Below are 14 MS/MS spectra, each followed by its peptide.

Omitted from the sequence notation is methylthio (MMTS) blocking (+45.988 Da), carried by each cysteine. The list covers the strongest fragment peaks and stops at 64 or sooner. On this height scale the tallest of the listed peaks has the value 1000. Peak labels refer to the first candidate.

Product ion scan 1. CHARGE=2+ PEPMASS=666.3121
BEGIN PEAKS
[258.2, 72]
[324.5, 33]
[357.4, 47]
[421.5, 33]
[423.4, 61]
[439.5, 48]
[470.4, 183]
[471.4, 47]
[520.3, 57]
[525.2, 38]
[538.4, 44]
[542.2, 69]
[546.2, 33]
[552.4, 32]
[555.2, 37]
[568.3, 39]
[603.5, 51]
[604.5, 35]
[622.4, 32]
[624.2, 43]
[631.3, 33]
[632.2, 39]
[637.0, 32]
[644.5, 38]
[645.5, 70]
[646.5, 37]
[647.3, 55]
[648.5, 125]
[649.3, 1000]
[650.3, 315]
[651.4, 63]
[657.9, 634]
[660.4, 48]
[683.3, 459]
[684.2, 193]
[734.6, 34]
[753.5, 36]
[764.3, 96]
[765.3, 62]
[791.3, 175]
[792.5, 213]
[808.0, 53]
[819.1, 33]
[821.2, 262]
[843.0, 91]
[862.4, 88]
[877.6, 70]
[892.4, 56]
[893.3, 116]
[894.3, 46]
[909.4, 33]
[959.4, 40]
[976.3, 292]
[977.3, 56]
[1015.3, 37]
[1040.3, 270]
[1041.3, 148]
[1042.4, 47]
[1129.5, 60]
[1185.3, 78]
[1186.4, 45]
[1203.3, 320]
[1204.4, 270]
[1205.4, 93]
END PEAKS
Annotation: y5 (649.3), y6 +D (764.3), y7 +E (893.3), y8 +F (1040.3), y9 +Y (1203.3), b4 (568.3), b5 +D (683.3), b7 +PE (909.4), y5-18 (631.3), y5-17 (632.2), b7-17 (892.4), y5 iso1 (650.3), b5 iso1 (684.2), y7 iso1 (894.3), y8 iso1 (1041.3), y9 iso1 (1204.4)
Call: KYFEDPEFEK (99%)
Calculated mass: 1330.6081 Da
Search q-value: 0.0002
Protein: COX assembly mitochondrial protein (BEMITA_LOCUS8309, A0A9P0AEF4)
Residues: 90-99

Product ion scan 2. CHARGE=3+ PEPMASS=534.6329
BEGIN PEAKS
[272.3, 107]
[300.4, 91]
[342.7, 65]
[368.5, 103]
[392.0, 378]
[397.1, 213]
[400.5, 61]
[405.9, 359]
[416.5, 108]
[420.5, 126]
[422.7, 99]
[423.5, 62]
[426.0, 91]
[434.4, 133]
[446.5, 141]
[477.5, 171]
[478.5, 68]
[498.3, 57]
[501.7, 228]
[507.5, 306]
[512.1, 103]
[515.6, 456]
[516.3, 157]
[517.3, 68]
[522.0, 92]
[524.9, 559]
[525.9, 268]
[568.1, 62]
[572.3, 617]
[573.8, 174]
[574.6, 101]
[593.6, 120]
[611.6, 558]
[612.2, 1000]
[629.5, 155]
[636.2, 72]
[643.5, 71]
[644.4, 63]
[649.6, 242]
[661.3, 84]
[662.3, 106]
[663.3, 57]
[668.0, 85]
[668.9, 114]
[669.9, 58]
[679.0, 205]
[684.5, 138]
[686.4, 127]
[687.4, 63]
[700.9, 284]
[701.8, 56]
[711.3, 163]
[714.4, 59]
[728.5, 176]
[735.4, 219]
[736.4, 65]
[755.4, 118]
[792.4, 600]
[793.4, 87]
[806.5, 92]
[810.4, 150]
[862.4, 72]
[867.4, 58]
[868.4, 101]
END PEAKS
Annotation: y6 (572.3), y7 +Y (735.4), y8 +G (792.4), y9^2 +V (446.5), y12^2 +IAF (612.2), b7 (711.3), b8 +V (810.4), b8^2 (405.9), b9 +G (867.4), b9^2 (434.4), b10^2 +Y (515.6), b13^2 +GVA (629.5), b14^2 +V (679.0), b15^2 +V (728.5), y5-17 (498.3), y7 iso1 (736.4), y8 iso1 (793.4)
Call: ANHGIAFVGYGVAVVK (99%)
Calculated mass: 1600.8726 Da
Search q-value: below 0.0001
Protein: Uncharacterized protein (BEMITA_LOCUS6116, A0A9P0F3V8)
Residues: 300-315

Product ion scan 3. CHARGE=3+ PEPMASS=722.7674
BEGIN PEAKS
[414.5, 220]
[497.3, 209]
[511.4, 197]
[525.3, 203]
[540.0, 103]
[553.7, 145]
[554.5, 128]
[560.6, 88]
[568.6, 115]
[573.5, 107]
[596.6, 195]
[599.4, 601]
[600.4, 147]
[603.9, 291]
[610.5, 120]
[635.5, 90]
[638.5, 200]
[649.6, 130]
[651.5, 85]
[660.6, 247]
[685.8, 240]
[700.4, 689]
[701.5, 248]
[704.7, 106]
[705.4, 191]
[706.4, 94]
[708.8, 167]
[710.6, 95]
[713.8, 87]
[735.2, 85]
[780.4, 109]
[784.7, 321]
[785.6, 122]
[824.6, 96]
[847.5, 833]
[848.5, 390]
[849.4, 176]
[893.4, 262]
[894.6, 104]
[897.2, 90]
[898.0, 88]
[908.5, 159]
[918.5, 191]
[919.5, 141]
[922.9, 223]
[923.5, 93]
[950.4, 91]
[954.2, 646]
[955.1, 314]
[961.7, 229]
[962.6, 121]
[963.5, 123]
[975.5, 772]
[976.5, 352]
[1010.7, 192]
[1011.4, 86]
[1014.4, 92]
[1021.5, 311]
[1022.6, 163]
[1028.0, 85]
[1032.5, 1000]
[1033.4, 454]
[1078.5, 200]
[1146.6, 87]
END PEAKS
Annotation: y5 (599.4), y6 +T (700.4), y7 +F (847.5), y8 +A (918.5), y9 +G (975.5), y10 +G (1032.5), y11^2 +I (573.5), y20^2 (963.5), b5 (525.3), b11 (1021.5), b11^2 (511.4), b13^2 +IG (596.6), b15^2 +GA (660.6), b17^2 +FT (784.7), b20^2 +PEI (954.2), b21^2 +L (1010.7), b15-18^2 (651.5), a5 (497.3), y5 iso1 (600.4), y6 iso1 (701.5), y7 iso1 (848.5), y8 iso1 (919.5), y9 iso1 (976.5), b11 iso1 (1022.6), y10 iso1 (1033.4)
Call: IKPSVIIGAAAIGGAFTPEILK (99%)
Calculated mass: 2165.2824 Da
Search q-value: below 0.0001
Protein: Malic enzyme (BEMITA_LOCUS8303, A0A9P0F2S2)
Residues: 380-401

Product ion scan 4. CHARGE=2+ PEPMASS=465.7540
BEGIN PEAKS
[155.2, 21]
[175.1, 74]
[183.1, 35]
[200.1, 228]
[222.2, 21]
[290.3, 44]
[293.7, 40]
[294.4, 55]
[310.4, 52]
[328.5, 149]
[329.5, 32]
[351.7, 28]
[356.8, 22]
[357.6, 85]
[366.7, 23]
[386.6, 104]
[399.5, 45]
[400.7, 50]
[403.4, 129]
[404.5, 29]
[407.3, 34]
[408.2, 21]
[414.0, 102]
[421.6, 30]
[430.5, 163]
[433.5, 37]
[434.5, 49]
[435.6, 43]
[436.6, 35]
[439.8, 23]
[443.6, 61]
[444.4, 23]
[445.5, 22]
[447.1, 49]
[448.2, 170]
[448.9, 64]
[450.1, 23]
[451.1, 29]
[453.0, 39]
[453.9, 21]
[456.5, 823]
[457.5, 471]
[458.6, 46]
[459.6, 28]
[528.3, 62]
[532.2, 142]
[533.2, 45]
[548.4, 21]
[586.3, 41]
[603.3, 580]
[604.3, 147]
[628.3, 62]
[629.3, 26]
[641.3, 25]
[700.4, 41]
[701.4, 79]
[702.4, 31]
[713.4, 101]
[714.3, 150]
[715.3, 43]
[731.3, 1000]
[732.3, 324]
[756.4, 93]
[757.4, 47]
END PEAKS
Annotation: y1 +R (175.1), y4 +EID (532.2), y5 +A (603.3), y6 +Q (731.3), y7^2 +K (430.5), b2 +AK (200.1), b5 +QAE (528.3), b6 +I (641.3), b7 +D (756.4), y6-18 (713.4), y6-17 (714.3), b2-17 (183.1), precursor-18^2 (456.5), y4 iso1 (533.2), y5 iso1 (604.3), y6-17 iso1 (715.3), y6 iso1 (732.3), b7 iso1 (757.4)
Call: AKQAEIDR (99%)
Calculated mass: 929.4930 Da
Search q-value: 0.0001
Protein: Troponin I (BEMITA_LOCUS4324, A0A9P0G4D5)
Residues: 15-22

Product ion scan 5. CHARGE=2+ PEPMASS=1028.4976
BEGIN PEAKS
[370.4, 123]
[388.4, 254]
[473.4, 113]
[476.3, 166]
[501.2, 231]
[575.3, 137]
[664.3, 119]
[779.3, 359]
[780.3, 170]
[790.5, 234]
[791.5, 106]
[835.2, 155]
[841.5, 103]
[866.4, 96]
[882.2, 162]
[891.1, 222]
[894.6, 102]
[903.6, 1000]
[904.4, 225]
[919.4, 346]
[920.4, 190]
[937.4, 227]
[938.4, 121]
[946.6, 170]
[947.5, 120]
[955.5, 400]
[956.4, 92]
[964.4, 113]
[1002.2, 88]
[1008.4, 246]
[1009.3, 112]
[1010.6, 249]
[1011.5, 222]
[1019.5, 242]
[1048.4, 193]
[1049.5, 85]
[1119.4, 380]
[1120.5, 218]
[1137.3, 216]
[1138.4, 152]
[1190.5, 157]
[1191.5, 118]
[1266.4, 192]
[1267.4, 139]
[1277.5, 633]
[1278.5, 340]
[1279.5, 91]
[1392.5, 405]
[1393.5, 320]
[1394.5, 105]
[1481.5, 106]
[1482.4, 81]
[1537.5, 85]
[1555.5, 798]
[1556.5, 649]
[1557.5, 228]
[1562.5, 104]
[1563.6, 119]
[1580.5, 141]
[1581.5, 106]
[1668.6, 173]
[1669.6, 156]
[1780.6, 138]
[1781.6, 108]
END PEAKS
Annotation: y4 (476.3), y5 +V (575.3), y7 +SK (790.5), y8 +E (919.4), y9 +E (1048.4), y10 +A (1119.4), y11 +A (1190.5), y12 +S (1277.5), y13 +D (1392.5), y14 +Y (1555.5), y15 +I (1668.6), y15^2 (835.2), y16^2 +H (903.6), b4 (501.2), b5 +Y (664.3), b6 +D (779.3), b7 +S (866.4), b8 +A (937.4), b9 +A (1008.4), b10 +E (1137.3), b11 +E (1266.4), b13 +SK (1481.5), b14 +V (1580.5), b15^2 +T (841.5), b16 +V (1780.6), b16^2 (891.1), b17^2 +E (955.5), b14-18 (1562.5), b14-17 (1563.6), precursor-18^2 (1019.5), b6 iso1 (780.3), y7 iso1 (791.5), y8 iso1 (920.4), b8 iso1 (938.4), b9 iso1 (1009.3), y9 iso1 (1049.5), y10 iso1 (1120.5), b10 iso1 (1138.4), y11 iso1 (1191.5), b11 iso1 (1267.4), y12 iso1 (1278.5), y13 iso1 (1393.5), b13 iso1 (1482.4), y14 iso1 (1556.5), b14 iso1 (1581.5), y15 iso1 (1669.6), b16 iso1 (1781.6)
Call: YSHIYDSAAEESKVTVEK (99%)
Calculated mass: 2054.9797 Da
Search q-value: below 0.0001
Protein: ATP synthase subunit d, mitochondrial (BEMITA_LOCUS1298, A0A9N9ZY25)
Residues: 85-102

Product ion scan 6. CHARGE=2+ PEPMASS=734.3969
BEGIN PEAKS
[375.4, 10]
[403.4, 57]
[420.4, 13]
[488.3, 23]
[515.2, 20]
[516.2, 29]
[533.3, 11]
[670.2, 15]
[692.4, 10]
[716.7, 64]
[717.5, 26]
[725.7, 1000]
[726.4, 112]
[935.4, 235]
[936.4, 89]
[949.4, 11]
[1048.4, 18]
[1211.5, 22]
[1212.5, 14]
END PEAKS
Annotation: y8 (935.4), y10 +YI (1211.5), b4 (533.3), b4-18 (515.2), b4-17 (516.2), precursor-18^2 (725.7), precursor-17^2 (726.4), y8 iso1 (936.4), y10 iso1 (1212.5)
Call: QQYIPYTTTKPK (90%)
Calculated mass: 1466.7769 Da
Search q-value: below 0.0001
Protein: NADH dehydrogenase [ubiquinone] 1 alpha subcomplex subunit 12 (BEMITA_LOCUS13221, A0A9P0AN83)
Residues: 119-130

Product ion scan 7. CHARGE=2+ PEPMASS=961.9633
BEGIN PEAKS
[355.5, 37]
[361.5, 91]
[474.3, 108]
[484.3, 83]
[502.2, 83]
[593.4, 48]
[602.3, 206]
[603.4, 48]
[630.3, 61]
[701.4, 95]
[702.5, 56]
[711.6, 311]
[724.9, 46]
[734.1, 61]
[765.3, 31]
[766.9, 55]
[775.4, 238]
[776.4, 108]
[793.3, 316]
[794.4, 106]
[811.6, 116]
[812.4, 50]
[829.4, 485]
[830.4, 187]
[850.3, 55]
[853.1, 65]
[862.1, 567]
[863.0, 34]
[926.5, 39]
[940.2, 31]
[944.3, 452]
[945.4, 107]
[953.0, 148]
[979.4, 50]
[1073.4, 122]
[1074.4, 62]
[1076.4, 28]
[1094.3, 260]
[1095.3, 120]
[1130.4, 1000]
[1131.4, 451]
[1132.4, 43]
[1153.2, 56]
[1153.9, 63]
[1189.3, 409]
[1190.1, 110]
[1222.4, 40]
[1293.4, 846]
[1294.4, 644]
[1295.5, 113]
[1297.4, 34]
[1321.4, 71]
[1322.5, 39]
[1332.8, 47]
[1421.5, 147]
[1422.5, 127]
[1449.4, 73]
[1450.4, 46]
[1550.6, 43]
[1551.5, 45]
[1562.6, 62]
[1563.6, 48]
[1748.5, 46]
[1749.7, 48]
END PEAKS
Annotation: y3 +IWR (474.3), y4 +Q (602.3), y5 +V (701.4), y6 +Q (829.4), y7 +D (944.3), y8 +E (1073.4), y9 +G (1130.4), y10 +Y (1293.4), y11 +K (1421.5), y11^2 (711.6), y12 +E (1550.6), y14^2 +TA (862.1), b5 (502.2), b6 +K (630.3), b7 +Y (793.3), b8 +G (850.3), b9 +E (979.4), b10 +D (1094.3), b11 +Q (1222.4), b12 +V (1321.4), b13 +Q (1449.4), b14 +I (1562.6), b15 +W (1748.5), y12-18^2 (766.9), b5-18 (484.3), b10-18 (1076.4), a7 (765.3), b7-18 or y12^2 (775.4), y13^2 or y6-18 (811.6), precursor-18^2 (953.0), y4 iso1 (603.4), y5 iso1 (702.5), b7 iso1 (794.4), y6 iso1 (830.4), y7 iso1 (945.4), y8 iso1 (1074.4), b10 iso1 (1095.3), y9 iso1 (1131.4), y10 iso1 (1294.4), b12 iso1 (1322.5), y11 iso1 (1422.5), b13 iso1 (1450.4), y12 iso1 (1551.5), b14 iso1 (1563.6), b15 iso1 (1749.7)
Call: AETAEKYGEDQVQIWR (99%)
Calculated mass: 1921.9170 Da
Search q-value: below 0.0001
Protein: Phosphoglycerate mutase (BEMITA_LOCUS7325, A0A7S5HG58)
Residues: 101-116

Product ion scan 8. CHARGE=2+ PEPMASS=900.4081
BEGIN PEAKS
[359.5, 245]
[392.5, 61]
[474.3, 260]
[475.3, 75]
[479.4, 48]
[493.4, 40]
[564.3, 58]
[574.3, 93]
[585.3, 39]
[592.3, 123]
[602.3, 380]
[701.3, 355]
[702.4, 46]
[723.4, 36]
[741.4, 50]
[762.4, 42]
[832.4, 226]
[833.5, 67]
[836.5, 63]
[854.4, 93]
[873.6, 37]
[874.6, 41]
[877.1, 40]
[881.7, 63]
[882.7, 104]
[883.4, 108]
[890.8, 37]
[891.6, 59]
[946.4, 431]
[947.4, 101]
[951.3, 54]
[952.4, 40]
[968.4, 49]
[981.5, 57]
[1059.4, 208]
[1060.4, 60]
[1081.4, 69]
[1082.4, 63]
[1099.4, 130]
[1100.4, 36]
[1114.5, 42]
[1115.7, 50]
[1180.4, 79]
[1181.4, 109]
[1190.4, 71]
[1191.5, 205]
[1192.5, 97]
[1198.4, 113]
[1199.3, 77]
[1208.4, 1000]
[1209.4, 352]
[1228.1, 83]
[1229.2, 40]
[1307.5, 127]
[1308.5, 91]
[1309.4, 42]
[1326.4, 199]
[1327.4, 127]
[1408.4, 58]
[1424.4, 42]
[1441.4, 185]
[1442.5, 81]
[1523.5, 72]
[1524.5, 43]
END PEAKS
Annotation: y4 (474.3), y5 +Q (602.3), y6 +V (701.3), y7 +M (832.4), y8 +N (946.4), y9 +L (1059.4), y10 +C (1208.4), y11 +V (1307.5), y12 +T (1408.4), y13 +D (1523.5), y13^2 (762.4), b5 (592.3), b6 +C (741.4), b7 +L (854.4), b8 +N (968.4), b9 +M (1099.4), b10 +V (1198.4), b11 +Q (1326.4), b12 +D (1441.4), y5-17 (585.3), y10-18 (1190.4), y10-17 (1191.5), b5-18 (574.3), b6-18 (723.4), b7-18 (836.5), b8-17 (951.3), b9-18 (1081.4), b10-18 (1180.4), b10-17 (1181.4), b12-17 (1424.4), a5 (564.3), y6 iso1 (702.4), y7 iso1 (833.5), y8 iso1 (947.4), b8-17 iso1 (952.4), y9 iso1 (1060.4), b9 iso1 (1100.4), y10-17 iso1 (1192.5), b10 iso1 (1199.3), y10 iso1 (1209.4), b11 iso1 (1327.4), b12 iso1 (1442.5), y13 iso1 (1524.5)
Call: YLDTVCLNMVQDPSR (99%)
Calculated mass: 1798.8052 Da
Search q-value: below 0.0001
Protein: Isocitrate dehydrogenase [NAD] subunit, mitochondrial (BEMITA_LOCUS4779, A0A9P0A730)
Residues: 223-237

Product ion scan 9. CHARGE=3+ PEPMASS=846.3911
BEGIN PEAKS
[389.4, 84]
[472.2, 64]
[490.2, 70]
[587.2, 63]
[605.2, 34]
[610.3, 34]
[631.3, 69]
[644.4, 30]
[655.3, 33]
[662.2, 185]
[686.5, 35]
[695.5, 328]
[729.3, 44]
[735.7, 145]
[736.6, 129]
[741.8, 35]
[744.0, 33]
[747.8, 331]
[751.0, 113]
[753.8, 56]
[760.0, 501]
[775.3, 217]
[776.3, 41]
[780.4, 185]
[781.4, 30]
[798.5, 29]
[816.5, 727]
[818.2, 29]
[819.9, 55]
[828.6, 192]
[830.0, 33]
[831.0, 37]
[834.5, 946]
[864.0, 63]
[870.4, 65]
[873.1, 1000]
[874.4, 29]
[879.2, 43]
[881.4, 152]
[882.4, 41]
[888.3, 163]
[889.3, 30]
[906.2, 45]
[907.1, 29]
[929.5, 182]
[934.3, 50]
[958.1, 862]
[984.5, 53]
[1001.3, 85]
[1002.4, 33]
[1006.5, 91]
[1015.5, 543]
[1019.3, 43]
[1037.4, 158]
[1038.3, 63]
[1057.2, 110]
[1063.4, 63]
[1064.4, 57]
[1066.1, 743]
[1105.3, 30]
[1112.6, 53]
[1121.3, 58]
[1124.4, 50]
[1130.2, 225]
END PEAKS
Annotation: y6 (780.4), y7 +T (881.4), y12^2 (695.5), y13^2 +E (760.0), y14^2 +I (816.5), y15^2 +L (873.1), y16^2 +L (929.5), y17^2 +G (958.1), y18^2 +D (1015.5), y19^2 +T (1066.1), y20^2 +Q (1130.2), b8 (906.2), b9 +I (1019.3), b14^2 (735.7), b15^2 +W (828.6), y13-18^2 (751.0), y18-18^2 (1006.5), y19-18^2 (1057.2), b4-18 (490.2), b5-18 (605.2), b6-18 (662.2), b7-18 (775.3), b8-18 (888.3), y6 iso1 (781.4), y7 iso1 (882.4), b8 iso1 (907.1)
Call: ECQTDGLLIEGAHGWTPTMYIR (99%)
Calculated mass: 2536.1549 Da
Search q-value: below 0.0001
Protein: Glycerol-3-phosphate dehydrogenase (BEMITA_LOCUS6908, A0A9P0F3C6)
Residues: 456-477

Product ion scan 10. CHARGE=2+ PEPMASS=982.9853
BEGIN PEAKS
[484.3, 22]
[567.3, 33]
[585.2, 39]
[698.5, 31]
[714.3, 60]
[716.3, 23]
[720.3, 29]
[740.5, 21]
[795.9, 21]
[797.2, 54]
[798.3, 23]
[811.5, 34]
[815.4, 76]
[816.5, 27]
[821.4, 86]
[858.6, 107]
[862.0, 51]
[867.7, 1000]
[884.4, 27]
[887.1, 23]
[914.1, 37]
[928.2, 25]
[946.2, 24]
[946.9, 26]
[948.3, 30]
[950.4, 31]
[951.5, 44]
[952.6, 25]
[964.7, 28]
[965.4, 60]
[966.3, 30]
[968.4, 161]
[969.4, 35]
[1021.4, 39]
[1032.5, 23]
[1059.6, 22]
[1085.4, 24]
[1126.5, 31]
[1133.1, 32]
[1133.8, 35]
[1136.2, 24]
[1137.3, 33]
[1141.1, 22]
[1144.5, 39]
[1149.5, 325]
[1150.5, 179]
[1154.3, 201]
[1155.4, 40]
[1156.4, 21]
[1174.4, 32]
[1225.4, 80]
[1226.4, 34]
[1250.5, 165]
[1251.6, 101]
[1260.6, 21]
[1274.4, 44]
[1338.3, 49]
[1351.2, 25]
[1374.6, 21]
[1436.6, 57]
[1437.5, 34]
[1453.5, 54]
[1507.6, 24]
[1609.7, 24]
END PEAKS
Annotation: y6 (720.3), y7 +T (821.4), y8 +F (968.4), y9 +W (1154.3), y10 +A (1225.4), y12 +DL (1453.5), y14 +GV (1609.7), y15^2 +I (862.0), b7 (740.5), b8 +A (811.5), b10 +WF (1144.5), b12 +TE (1374.6), y8-18 (950.4), y9-17 (1137.3), y12-17 (1436.6), b10-18 (1126.5), a5 (484.3), y8 iso1 (969.4), y9 iso1 (1155.4), y10 iso1 (1226.4), y12-17 iso1 (1437.5)
Call: LEIGVDLAWFTENNDTK (99%)
Calculated mass: 1963.9527 Da
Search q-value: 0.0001
Protein: Voltage-dependent anion-selective channel (BEMITA_LOCUS10829, A0A9P0G139)
Residues: 209-225

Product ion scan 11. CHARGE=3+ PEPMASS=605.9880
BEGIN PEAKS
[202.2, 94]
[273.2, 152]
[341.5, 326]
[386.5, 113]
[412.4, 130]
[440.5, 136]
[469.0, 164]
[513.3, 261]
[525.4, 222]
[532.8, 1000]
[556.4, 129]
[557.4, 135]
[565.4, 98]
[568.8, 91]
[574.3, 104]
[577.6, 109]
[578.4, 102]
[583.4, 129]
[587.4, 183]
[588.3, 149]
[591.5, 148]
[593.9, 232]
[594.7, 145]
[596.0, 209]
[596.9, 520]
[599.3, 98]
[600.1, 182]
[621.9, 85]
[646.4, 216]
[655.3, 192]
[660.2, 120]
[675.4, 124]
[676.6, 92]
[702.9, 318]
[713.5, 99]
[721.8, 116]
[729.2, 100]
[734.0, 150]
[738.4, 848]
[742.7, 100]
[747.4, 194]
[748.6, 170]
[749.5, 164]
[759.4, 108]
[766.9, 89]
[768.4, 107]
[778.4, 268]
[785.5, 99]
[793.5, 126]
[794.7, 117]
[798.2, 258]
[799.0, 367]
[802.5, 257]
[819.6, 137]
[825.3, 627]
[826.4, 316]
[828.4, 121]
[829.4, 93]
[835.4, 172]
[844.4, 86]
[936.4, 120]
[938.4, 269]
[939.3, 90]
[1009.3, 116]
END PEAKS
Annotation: y3 +PPK (341.5), y4 +A (412.4), y5 +I (525.4), y9 (936.4), y9^2 (469.0), y15^2 (766.9), y16^2 +A (802.5), b7 (660.2), b13^2 (646.4), b14^2 +I (702.9), b15^2 +A (738.4), b17^2 +PP (835.4)
Call: VIAMSGTGYGPWAIAPPK (90%)
Calculated mass: 1814.9389 Da
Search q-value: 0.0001

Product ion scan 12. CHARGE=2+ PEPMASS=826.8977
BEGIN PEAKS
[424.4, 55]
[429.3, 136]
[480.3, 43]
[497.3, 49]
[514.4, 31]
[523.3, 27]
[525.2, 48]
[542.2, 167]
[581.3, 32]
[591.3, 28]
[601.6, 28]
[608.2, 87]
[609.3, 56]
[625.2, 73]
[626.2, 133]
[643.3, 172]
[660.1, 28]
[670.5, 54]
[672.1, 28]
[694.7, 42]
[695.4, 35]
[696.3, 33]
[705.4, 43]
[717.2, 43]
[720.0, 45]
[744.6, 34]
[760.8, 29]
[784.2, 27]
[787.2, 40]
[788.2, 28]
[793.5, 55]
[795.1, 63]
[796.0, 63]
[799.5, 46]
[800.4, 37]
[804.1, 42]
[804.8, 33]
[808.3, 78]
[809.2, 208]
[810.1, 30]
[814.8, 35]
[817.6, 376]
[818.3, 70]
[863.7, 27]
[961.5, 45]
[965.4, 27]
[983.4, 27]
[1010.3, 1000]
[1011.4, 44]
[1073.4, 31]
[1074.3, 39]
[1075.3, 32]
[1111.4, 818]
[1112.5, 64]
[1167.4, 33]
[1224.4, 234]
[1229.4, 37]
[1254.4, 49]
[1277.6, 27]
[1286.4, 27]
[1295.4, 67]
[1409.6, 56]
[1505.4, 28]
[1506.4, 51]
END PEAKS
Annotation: y4 (523.3), y8 (1010.3), y9 +T (1111.4), y10 +L (1224.4), y11 +A (1295.4), y12 +N (1409.6), b4 (429.3), b5 +L (542.2), b6 +T (643.3), b9 +PNE (983.4), b11 +FV (1229.4), y11-18 (1277.6), b5-17 (525.2), b6-18 (625.2), b6-17 (626.2), b9-18 (965.4), precursor-18^2 (817.6), y8 iso1 (1011.4)
Call: NENALTPNEFVNYK (99%)
Calculated mass: 1651.7842 Da
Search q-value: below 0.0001
Protein: OCIA domain-containing protein (BEMITA_LOCUS8836, A0A9P0F5P8)
Residues: 6-19

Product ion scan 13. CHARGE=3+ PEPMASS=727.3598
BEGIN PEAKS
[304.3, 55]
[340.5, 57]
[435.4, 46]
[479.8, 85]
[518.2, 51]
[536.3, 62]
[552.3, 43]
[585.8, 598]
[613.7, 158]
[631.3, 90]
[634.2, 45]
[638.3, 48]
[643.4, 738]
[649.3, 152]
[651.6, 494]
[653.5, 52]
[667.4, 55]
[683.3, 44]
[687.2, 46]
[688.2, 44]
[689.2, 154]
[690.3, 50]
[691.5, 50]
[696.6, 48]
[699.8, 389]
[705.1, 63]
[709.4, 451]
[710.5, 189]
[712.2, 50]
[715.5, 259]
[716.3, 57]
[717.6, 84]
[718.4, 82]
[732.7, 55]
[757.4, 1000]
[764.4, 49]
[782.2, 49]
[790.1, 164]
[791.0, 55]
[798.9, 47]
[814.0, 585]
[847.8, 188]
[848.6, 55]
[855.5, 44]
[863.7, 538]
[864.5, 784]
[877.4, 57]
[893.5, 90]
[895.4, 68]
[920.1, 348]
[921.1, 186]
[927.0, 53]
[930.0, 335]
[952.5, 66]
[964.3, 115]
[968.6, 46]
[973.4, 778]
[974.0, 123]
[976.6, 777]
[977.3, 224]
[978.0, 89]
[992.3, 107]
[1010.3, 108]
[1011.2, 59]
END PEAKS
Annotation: y8^2 (479.8), y10^2 +PD (585.8), y11^2 +D (643.4), y12^2 +I (699.8), y13^2 +D (757.4), y14^2 +L (814.0), y15^2 +T (864.5), y16^2 +M (930.0), y17^2 +S (973.4), b6 (667.4), b7 +D (782.2), b8 +I (895.4), b9 +D (1010.3), b5-18 (536.3), b7-18 (764.4), b8-18 (877.4), b6-18 or y17^3 (649.3), b9 iso1 (1011.2)
Call: SFSMTLDIDPDYHSIIIGR (99%)
Calculated mass: 2179.0620 Da
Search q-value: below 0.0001
Protein: K Homology domain-containing protein (BEMITA_LOCUS978, A0A9P0EW62)
Residues: 1015-1033

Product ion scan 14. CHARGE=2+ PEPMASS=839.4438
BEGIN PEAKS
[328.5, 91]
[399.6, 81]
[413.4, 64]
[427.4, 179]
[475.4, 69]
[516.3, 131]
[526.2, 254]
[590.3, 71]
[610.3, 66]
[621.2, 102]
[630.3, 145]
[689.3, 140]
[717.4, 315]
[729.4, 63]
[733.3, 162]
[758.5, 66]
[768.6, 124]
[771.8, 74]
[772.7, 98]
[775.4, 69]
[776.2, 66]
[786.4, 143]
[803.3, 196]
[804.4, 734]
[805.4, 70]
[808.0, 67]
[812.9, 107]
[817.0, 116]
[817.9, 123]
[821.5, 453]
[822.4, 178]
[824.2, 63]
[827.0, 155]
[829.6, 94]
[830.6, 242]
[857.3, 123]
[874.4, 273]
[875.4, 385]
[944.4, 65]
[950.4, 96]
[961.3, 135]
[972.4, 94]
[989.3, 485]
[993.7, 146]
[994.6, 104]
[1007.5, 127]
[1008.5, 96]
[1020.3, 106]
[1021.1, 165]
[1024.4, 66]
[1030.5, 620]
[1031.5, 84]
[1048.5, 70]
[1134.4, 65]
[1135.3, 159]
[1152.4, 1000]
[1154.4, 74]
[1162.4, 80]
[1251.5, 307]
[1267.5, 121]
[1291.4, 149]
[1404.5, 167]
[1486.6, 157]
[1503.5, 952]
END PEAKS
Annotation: y4 (516.3), y5 +N (630.3), y6 +S (717.4), y7 +S (804.4), y8 +A (875.4), y9 +N (989.3), y10 +Y (1152.4), y11 +V (1251.5), y13^2 +DV (733.3), b5 (526.2), b6 +Y (689.3), b7 +N (803.3), b8 +A (874.4), b9 +S (961.3), b10 +S (1048.5), b11 +N (1162.4), b12 +E (1291.4), b13 +L (1404.5), b14 +V (1503.5), y9-17 (972.4), b9-17 (944.4), b10-18 (1030.5), b14-17 (1486.6), a7 (775.4), b7-17 or y7-18 (786.4), b8-17 or y8-18 (857.3), precursor-18^2 (830.6), y7 iso1 (805.4)
Call: IVDVVYNASSNELVR (99%)
Calculated mass: 1676.8733 Da
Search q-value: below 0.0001
Protein: 40S ribosomal protein S8 (BEMITA_LOCUS13052, A0A9P0F739)
Residues: 78-92

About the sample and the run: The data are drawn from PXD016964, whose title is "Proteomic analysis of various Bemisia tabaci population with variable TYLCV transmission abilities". This one is from Bemisia tabaci. Experimental condition: material: whole adult insects; medium: cotton seedlings. The protease here was trypsin. Recorded on LTQ Orbitrap Velos. Fragment tolerance: 0.5 m/z.